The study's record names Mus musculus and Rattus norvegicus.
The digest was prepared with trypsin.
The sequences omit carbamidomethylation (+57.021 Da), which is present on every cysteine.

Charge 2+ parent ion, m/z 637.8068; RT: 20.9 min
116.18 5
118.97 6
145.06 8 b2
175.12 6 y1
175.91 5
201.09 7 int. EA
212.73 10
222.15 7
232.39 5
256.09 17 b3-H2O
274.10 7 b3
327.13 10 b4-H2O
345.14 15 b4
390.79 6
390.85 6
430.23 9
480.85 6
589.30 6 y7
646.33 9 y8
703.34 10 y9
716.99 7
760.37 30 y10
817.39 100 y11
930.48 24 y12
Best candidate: GSEALGGGGGGAAGTR
Reliability: 0.99
Molecular formula: C49H83N19O21 | Calculated monoisotopic mass: 1273.6011 Da | Precursor mass error: -1.6 ppm | Matched intensity: 77% | Backbone bonds with an ion: 9 of 15 | Precursor neutral mass: 1273.599 Da | Order not shown by the fragments: G1-S2, G10-T15